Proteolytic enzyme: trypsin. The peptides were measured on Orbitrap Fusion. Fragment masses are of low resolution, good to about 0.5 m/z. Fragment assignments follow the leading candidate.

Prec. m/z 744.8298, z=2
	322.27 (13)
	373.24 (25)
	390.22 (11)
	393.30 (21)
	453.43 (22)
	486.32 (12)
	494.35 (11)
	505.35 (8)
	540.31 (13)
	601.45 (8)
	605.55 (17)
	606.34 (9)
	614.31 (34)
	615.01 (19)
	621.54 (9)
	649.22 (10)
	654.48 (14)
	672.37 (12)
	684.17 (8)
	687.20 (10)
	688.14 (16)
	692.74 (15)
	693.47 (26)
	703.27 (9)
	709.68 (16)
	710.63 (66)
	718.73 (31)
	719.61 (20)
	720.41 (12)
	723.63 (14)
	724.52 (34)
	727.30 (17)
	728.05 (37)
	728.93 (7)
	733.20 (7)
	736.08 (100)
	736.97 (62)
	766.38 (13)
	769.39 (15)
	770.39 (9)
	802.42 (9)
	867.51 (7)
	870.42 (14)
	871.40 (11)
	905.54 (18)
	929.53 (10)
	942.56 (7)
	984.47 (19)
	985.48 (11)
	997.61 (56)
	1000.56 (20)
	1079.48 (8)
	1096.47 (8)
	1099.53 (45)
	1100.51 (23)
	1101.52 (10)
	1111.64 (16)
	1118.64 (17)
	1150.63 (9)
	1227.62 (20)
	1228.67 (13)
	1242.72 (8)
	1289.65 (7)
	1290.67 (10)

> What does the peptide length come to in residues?
It contains 12 residues.

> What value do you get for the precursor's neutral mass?
A neutral mass of 1487.645 Da follows from (m/z − 1.00728) × 2.

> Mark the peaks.
322.27 [y2] | 393.30 [y3] | 540.31 [y4] | 654.48 [y5] | 769.39 [y6] | 870.42 [y7] | 984.47 [y8] | 1099.53 [y9] | 1227.62 [y10] | 614.31 [y10²⁺] | 688.14 [y11²⁺] | 390.22 [b3] | 505.35 [b4] | 1096.47 [b9] | 373.24 [b3-NH3] | 703.27 [b6-NH3] | 1079.48 [b9-NH3] | 736.08 [prec-H2O²⁺] | 770.39 [y6 M+1] | 985.48 [y8 M+1] | 1100.51 [y9 M+1] | 1228.67 [y10 M+1]

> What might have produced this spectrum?
NFQDNTDNFAFR, probability 99%

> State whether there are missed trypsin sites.
Zero missed sites.